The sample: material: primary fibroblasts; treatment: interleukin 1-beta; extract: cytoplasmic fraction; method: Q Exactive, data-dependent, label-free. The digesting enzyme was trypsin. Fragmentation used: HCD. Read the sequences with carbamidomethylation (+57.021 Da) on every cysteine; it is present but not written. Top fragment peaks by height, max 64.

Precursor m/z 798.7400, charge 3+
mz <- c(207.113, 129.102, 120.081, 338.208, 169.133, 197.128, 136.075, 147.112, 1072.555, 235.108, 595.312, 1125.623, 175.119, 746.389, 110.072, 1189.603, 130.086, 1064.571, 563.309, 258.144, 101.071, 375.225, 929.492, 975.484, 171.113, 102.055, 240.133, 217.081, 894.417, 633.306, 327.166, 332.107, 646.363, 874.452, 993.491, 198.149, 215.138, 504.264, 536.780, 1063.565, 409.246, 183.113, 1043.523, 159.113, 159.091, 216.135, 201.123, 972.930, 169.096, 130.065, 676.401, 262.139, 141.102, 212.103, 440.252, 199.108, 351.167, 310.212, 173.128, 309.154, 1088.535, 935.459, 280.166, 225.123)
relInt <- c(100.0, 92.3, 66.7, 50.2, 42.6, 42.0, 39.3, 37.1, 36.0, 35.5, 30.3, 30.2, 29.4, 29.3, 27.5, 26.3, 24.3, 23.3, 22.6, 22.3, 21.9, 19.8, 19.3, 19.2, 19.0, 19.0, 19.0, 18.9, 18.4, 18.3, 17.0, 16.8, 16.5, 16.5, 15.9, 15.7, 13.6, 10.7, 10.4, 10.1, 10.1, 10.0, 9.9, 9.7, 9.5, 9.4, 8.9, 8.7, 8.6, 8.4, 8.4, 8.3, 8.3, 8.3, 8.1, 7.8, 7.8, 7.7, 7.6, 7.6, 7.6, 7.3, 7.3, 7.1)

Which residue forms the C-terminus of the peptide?
K = lysine.

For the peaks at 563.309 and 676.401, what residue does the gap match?
A gap of 113.092 fits leucine or isoleucine (L/I), residue mass 113.084.

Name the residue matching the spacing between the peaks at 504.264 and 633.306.
Observed 129.042, residue mass 129.043, matched to glutamate (E).

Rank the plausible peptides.
#1 SFLSKLESVSEDPTQLEEVEK - very high

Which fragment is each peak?
101.071: imm. Q
102.055: imm. E
120.081: imm. F
129.102: y1-H2O
130.086: y1-NH3
147.112: y1
207.113: a2
235.108: b2
258.144: y2-H2O
309.154: int. PTQ-H2O
327.166: int. PTQ
332.107: int. SED
375.225: y3
440.252: int. PTQL
504.264: y4
536.780: y9²⁺
563.309: b5
595.312: b11-H2O²⁺
633.306: y5
676.401: b6
746.389: y6
874.452: y7
975.484: y8
1072.555: y9
1189.603: b11-H2O

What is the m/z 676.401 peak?
The peak at m/z 676.401 is the ion b6, which here means the first 6 residues (SFLSKL), charge 1+.

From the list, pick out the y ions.
y1, y3, y4, y5, y6, y7, y8 and y9.

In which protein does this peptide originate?
N-terminal kinase-like protein (SCYL1, Q96KG9), residues 532 to 552.